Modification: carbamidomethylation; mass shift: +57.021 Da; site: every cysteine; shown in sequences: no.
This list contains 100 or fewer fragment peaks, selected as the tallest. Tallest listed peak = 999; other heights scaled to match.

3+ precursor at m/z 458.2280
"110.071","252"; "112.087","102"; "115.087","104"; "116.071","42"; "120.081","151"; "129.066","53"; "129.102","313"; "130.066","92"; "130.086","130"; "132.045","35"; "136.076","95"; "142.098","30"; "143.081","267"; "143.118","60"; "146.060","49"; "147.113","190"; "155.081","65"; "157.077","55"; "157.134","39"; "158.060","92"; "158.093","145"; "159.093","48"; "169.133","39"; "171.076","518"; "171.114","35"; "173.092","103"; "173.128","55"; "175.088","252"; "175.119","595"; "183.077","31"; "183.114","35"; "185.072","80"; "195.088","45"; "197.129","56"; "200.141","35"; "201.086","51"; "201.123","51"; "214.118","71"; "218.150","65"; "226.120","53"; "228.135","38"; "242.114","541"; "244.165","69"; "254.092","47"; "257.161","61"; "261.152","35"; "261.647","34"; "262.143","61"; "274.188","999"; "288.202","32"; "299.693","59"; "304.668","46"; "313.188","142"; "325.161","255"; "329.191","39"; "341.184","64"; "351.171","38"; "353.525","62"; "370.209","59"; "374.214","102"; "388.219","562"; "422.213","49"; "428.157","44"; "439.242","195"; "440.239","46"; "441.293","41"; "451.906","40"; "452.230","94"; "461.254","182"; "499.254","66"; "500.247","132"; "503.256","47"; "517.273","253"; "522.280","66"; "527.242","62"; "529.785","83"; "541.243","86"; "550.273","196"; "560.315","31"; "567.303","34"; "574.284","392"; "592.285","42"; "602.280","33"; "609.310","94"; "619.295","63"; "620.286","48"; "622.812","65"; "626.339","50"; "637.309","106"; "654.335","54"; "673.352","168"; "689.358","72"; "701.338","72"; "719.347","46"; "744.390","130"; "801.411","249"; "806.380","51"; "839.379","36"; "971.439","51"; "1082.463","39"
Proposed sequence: QGRPQSW(+15.99)QDVR (0.90)
Elemental formula: C57H89N21O19
Monoisotopic mass: 1371.6644 Da
Precursor error: -1.6 ppm
Matched intensity: 33%
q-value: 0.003
Protein match: Laminin subunit beta-3 (LAMB3, Q13751)
Location: 162-172
Protein's organism: Homo sapiens
Measured neutral mass: 1371.662 Da
Residues whose order the peaks leave open: G2-P4, Q8-D9
Explained peaks:
112.087	imm R-NH3
158.093	a2
159.093	imm W
175.119	y1
257.161	y2-NH3
274.188	y2
325.161	b3-NH3
351.171	y5-H2O++
422.213	b4-NH3
439.242	b4
452.230	prec-H2O+++
500.247	y4-NH3
517.273	y4
541.243	b9-H2O++
550.273	b5-NH3
567.303	b5
622.812	y10++
626.339	a6
637.309	b6-NH3
654.335	b6
701.338	y5-H2O
719.347	y5
806.380	y6
839.379	b7-NH3
1082.463	b9-NH3

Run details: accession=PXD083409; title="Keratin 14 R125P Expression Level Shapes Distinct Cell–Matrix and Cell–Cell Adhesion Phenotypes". Sample organism: Homo sapiens. The sample: material: integrin adhesion complexes from keratinocytes; time: 72 h culture; extract: DTBP-crosslinked integrin adhesion complex isolation, in-gel trypsin digestion. Protease: trypsin. The measurements were made on Q Exactive HF.